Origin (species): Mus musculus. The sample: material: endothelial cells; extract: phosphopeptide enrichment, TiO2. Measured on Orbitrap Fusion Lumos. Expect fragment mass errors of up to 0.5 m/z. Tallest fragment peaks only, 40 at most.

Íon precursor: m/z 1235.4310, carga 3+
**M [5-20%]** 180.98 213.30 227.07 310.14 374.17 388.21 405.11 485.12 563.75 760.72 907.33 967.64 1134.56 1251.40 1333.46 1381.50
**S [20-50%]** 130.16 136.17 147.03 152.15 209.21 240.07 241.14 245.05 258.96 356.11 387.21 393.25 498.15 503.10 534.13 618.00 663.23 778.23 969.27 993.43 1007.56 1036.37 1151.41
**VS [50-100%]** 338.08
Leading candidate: none found
Observed mass: 3703.271 Da